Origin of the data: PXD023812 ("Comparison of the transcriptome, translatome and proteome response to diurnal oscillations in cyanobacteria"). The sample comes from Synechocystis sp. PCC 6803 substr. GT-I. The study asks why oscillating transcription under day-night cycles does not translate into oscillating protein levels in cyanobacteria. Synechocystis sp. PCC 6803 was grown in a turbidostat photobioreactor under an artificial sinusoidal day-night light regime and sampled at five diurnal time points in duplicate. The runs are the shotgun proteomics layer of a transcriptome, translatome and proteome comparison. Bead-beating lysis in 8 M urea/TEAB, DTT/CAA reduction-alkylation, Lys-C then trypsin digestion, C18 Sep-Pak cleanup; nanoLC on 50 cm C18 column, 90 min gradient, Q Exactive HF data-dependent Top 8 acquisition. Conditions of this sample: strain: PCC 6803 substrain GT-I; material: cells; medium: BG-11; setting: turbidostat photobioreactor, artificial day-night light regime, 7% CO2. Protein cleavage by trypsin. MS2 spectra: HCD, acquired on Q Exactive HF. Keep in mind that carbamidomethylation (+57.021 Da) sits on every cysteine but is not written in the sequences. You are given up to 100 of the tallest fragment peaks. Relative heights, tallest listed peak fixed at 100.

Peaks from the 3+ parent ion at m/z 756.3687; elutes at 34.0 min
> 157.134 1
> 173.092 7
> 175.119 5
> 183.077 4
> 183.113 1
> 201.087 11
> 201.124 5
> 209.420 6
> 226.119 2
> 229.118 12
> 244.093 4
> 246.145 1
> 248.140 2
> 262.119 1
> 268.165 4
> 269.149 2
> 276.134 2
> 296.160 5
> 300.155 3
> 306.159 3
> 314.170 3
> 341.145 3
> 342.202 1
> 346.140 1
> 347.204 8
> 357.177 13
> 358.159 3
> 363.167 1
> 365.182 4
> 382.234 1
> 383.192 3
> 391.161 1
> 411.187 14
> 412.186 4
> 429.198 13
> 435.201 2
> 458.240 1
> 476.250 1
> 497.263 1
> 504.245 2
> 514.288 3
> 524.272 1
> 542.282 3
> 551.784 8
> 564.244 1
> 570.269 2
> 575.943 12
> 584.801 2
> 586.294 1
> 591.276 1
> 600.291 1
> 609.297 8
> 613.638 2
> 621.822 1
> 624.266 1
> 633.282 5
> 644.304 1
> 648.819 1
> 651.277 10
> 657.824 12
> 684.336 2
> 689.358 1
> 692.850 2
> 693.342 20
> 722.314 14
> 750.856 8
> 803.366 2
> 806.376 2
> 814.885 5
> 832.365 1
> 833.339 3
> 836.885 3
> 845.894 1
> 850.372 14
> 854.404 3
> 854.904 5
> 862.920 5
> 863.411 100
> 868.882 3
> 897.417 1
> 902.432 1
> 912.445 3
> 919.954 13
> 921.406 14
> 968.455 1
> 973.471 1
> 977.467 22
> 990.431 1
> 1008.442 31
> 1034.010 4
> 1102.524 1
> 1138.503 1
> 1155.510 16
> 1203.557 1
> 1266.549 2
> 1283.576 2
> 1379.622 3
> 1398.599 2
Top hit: EAIDLPQDAPN(+0.98)RQEVQDTAR
Confidence: firm, 98%
Other contenders: none
Modifications: deamidation on N11
Molecular formula: C93H151N29O37
Theoretical neutral mass: 2266.0826 Da
Mass error: +0.8 ppm
Intensity explained: 61%
Backbone bonds with an ion: 13 of 19
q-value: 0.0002
From protein: Photosystem II lipoprotein Psb27 (psb27, P74367)
Location: 48-67
Protein's organism: Synechocystis sp.
Observed mass: 2266.084 Da
Order taken from the database: E1-A2, R12-E14, V15-D17, T18-A19
Assigned peaks:
a2	173.092
y1	175.119
b2-H2O	183.077
b2	201.087
internal ID-CO	201.124
internal PQ	226.119
internal ID	229.118
internal QD	244.093
b3-H2O	296.160
internal AID	300.155
b3	314.170
internal PQD	341.145
internal IDL	342.202
y3	347.204
internal QEV	357.177
b4-H2O	411.187
internal PQDA	412.186
b4	429.198
a5	514.288
b5-H2O	524.272
b5	542.282
y9++	551.784
y10-H2O++	600.291
y10++	609.297
internal PQDAPN(+0.98)	624.266
y11-H2O++	648.819
y11++	657.824
y12-H2O++	684.336
y6	689.358
y12++	693.342
y13++	750.856
y14-NH3++	806.376
y14++	814.885
y15-H2O++	854.404
y15-NH3++	854.904
y15++	863.411
y16++	919.954
y17-H2O++	968.455
y17++	977.467
y18++	1034.010